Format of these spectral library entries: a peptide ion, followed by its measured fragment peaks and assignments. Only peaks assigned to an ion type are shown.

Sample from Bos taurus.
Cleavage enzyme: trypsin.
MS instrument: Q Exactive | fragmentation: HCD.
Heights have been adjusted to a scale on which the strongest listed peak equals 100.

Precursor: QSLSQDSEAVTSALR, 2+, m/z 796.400
175.119 12.6 <y1>
188.103 7.6 <a2>
198.088 11.7 <b2-H2O>
201.123 8.1 <SL internal>
216.098 28.9 <b2>
288.204 6.5 <y2>
311.172 18.9 <b3-H2O>
312.156 8.6 <b3-NH3>
329.183 20.1 <b3>
359.239 6.6 <y3>
398.205 7.2 <b4-H2O>
399.186 15.3 <b4-NH3>
446.273 19.5 <y4>
547.321 44.9 <y5>
641.293 6.3 <b6-H2O>
642.276 12.3 <b6-NH3>
646.394 23.4 <y6>
717.427 29.4 <y7>
787.395 100.0 <precursor-H2O²⁺>
846.461 20.2 <y8>
933.502 43.7 <y9>
1048.527 63.0 <y10>
1158.574 6.4 <y11-H2O>
1159.557 10.1 <y11-NH3>
1176.592 27.7 <y11>
1263.627 45.2 <y12>
1376.699 18.7 <y13>
Estimated confidence: 99%